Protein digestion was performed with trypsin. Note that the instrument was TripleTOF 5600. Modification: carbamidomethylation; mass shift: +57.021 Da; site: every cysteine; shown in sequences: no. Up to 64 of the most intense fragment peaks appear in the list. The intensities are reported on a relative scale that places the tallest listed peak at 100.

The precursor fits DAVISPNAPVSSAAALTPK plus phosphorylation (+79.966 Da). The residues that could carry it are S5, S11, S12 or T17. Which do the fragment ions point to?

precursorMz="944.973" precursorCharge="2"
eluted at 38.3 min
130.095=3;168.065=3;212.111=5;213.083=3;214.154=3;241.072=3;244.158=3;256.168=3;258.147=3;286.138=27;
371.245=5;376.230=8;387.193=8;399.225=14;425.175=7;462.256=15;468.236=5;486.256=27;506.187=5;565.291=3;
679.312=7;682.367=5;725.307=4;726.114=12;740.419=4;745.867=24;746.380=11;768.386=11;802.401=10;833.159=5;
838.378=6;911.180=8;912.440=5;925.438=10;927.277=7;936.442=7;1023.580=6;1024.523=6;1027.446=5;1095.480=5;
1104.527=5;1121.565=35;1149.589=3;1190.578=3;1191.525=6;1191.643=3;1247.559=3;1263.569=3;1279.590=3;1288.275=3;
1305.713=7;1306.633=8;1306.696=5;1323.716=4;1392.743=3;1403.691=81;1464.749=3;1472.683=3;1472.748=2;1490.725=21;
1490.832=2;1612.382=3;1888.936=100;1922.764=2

The site is T17: DAVISPNAPVSSAAALT[Phospho]PK. Localization to T17 is in line with y3+ at 425.175 and b16+ at 1464.749; localization to S12 is not. ion(s): y3+ at 425.175 and b16+ at 1464.749 | fits: T17 | does not fit: S11. T17 accounts for b5+ at 486.256, y11+ at 1121.565 and y14+ at 1403.691, which S5 cannot do.

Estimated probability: 0.99
Fragment assignments: 425.175 (y3+) | 925.438 (y9+) | 1024.523 (y10+) | 1121.565 (y11+) | 1306.633 (y13+) | 1403.691 (y14+) | 1490.725 (y15+) | 745.867 (y15++) | 802.401 (y16++) | 286.138 (b3+) | 399.225 (b4+) | 486.256 (b5+) | 768.386 (b8+) | 1464.749 (b16+) | 740.419 (y8-H3PO4+) | 1023.580 (y11-H3PO4+) | 1104.527 (y11-NH3+) | 1305.713 (y14-H3PO4+) | 1392.743 (y15-H3PO4+) | 565.291 (b6-H2O+) | 258.147 (a3+) | 1888.936 (prec+)